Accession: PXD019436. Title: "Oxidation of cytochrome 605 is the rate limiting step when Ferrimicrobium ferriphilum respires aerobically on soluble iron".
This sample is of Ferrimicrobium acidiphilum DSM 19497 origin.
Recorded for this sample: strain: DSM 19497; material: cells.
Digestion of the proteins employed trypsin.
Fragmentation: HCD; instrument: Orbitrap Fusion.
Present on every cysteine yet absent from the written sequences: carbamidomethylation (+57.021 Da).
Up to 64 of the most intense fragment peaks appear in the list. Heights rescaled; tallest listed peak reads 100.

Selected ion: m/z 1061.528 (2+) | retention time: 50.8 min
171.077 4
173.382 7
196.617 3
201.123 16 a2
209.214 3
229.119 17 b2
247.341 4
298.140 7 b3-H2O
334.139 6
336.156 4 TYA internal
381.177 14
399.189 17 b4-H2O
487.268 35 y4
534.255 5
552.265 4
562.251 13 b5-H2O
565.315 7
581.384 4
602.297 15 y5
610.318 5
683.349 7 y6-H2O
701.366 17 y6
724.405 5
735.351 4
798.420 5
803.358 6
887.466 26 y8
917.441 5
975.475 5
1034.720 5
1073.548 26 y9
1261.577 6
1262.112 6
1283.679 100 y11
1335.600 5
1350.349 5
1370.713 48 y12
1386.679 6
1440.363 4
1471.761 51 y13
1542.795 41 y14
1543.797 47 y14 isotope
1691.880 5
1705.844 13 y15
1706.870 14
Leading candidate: DLSTYATSPIWSVVDGPWK (99%)
PTMs: none
Intensity explained: 77%
Observed mass: 2121.041 Da
Termini: one end was not made by the enzyme
Residues whose order the peaks leave open: D1-L2, S3-T4, P9-I10, S12-V13, G16-K19